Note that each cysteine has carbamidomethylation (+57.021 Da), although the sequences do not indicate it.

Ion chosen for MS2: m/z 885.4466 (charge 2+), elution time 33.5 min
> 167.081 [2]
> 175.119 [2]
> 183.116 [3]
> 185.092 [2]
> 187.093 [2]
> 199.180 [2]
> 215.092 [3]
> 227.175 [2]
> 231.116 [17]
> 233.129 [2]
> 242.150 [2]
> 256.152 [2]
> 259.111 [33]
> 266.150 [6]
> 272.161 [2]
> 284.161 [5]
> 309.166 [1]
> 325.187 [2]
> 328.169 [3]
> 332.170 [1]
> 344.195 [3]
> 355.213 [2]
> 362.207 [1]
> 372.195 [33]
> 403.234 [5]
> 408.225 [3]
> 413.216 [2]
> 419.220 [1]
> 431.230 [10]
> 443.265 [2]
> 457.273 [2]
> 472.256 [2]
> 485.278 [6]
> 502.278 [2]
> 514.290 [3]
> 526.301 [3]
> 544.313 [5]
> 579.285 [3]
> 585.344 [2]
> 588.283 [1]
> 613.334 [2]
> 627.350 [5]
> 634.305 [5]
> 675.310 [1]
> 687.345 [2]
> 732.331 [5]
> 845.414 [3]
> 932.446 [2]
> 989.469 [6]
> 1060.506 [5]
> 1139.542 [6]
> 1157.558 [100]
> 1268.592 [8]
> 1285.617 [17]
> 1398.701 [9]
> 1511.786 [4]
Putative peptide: [Delta:H(2)C(2)]-TMLLQPAGSLGSYSYR
ID confidence: 85%
Next best: none in contention
Modifications: an acetaldehyde adduct on the N-terminus; Theoretical neutral mass: 1768.8818 Da; Precursor error: -1.8 ppm; Order not shown by the fragments: T1-M2, Y13-Y15
Peak identities:
| m/z | ion |
|---|---|
| 175.119 | y(1) |
| 588.283 | y(4) |
| 675.310 | y(5) |
| 732.331 | y(6) |
| 845.414 | y(7) |
| 932.446 | y(8) |
| 989.469 | y(9) |
| 1060.506 | y(10) |
| 1157.558 | y(11) |
| 579.285 | y(11)^2 |
| 1285.617 | y(12) |
| 1398.701 | y(13) |
| 1511.786 | y(14) |
| 259.111 | b(2) |
| 372.195 | b(3) |
| 485.278 | b(4) |
| 613.334 | b(5) |
| 1139.542 | y(11)-H2O |
| 1268.592 | y(12)-NH3 |
| 634.305 | y(12)-H2O^2 |
| 231.116 | a(2) |
| 585.344 | a(5) |
| 199.180 | internal LL-CO |
| 227.175 | internal LL |
| 242.150 | internal LQ |

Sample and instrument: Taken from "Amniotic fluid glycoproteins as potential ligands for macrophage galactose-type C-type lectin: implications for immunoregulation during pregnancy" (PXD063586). The sample was prepared from Homo sapiens. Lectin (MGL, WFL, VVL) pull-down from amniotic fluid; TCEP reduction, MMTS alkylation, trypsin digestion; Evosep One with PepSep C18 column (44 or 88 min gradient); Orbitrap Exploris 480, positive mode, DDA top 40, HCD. Conditions of this sample: material: amniotic fluid. Proteins were proteolysed with trypsin. The data come from Orbitrap Exploris 480.